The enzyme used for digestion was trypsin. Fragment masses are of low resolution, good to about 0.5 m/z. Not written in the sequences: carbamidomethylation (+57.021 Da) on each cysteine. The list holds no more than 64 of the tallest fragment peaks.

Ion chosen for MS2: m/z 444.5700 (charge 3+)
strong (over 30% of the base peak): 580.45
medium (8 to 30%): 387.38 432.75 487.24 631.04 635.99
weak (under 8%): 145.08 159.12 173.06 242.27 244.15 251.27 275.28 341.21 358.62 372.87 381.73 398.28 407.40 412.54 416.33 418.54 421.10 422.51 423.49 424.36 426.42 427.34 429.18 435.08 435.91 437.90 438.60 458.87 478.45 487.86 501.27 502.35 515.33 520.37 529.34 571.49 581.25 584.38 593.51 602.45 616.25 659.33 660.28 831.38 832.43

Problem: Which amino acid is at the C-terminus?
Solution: It is lysine (K).

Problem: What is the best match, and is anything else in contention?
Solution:
* ATWGATKDPEKK (0.99)

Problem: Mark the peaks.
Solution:
mz,ion
580.45,y10(2+)
487.24,b5
387.38,y10(3+)
631.04,y11(2+)
251.27,y4(2+)
501.27,y4
529.34,b10(2+)
275.28,y2
173.06,b2
831.38,b8
341.21,b3-H2O
616.25,y5
159.12,Imm-W
458.87,y8(2+)
502.35,y4+i
832.43,b8+i

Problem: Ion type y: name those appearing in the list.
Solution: y2, y4, y5, y8, y10 and y11.

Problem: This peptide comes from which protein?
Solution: Calreticulin (A0A8W8KPL5), residues 373 to 384; number of other genes with the same peptide: 4.